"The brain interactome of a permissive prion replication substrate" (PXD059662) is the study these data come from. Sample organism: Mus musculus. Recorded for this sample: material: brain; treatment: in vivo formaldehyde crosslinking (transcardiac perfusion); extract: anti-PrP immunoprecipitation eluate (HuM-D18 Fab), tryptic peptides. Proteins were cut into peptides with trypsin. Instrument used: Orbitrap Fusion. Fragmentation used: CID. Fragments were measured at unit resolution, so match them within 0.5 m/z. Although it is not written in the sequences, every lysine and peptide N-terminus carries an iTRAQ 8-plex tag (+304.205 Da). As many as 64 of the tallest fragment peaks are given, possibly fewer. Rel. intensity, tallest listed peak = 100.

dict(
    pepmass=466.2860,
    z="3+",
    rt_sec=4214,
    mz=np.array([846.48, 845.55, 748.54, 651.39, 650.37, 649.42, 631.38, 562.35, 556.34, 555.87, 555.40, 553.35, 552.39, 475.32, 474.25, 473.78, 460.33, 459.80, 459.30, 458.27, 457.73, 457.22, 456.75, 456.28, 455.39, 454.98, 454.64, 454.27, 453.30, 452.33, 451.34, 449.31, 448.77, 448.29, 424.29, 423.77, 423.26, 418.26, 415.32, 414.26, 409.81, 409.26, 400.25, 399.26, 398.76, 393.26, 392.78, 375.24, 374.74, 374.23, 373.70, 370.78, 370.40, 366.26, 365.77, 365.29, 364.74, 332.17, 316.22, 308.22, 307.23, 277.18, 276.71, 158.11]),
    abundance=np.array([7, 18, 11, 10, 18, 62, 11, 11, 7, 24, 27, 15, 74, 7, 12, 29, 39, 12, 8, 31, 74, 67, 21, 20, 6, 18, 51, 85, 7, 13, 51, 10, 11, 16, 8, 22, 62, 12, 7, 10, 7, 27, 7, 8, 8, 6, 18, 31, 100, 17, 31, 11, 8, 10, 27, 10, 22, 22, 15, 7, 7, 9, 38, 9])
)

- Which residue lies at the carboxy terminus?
  The residue is lysine (K).

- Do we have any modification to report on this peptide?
  No, none to report.

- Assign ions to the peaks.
  y1	451.34
y2	552.39
y2²⁺	276.71
y4	748.54
y4²⁺	374.74
y5²⁺	418.26
b3	562.35
b4	649.42
b5²⁺	373.70
b6	845.55
b6²⁺	423.26
b7²⁺	473.78
b4-H2O	631.38
b5-H2O²⁺	364.74
p-H2O³⁺	460.33
y1 iso1	452.33
y2 iso1	553.35
b4 iso1	650.37
b6 iso1	846.48

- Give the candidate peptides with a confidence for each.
  GLSSPVTK
Reliability: good, 90%

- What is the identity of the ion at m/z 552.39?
  The ion y2 accounts for m/z 552.39: the last 2 residues (TK), charge 1+.

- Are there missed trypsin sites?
  There are none.